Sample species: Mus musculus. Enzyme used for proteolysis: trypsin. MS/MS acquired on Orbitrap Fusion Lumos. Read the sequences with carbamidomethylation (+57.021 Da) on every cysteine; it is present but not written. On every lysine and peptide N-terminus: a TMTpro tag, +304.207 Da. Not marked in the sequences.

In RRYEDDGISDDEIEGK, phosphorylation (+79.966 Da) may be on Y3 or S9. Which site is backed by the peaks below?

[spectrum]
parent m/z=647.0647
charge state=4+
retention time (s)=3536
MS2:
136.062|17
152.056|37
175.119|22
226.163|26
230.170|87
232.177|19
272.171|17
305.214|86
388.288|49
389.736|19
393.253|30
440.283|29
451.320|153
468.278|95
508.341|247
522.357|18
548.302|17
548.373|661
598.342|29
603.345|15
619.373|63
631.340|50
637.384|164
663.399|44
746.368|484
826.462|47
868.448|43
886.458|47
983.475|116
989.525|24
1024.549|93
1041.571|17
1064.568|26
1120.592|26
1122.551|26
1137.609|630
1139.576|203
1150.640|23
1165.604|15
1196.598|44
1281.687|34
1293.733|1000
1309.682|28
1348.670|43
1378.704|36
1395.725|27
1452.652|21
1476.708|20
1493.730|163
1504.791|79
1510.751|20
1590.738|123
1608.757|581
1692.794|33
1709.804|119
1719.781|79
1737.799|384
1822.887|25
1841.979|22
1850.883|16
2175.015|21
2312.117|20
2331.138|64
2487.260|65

S9 is the modified position, so the peptide reads RRYEDDGIS[Phospho]DDEIEGK. What is seen for b(5) at 1024.549 and b(6) at 1139.576 fits S9 and does not fit Y3.

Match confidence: 99%
Explained peaks:
| m/z | ion |
|---|---|
| 226.16 | y(1)^2 |
| 305.21 | tag ion |
| 451.32 | y(1) |
| 508.34 | y(2) |
| 619.37 | y(3)-H2O |
| 637.38 | y(3) |
| 1024.55 | b(5) |
| 1122.55 | b(6)-NH3 |
| 1139.58 | b(6) |
| 1196.60 | b(7) |
| 1281.69 | a(8) |
| 1309.68 | b(8) |
| 1378.70 | b(9)-H3PO4 |
| 1493.73 | b(10)-H3PO4 |
| 1608.76 | b(11)-H3PO4 |
| 1737.80 | b(12)-H3PO4 |
| 1850.88 | b(13)-H3PO4 |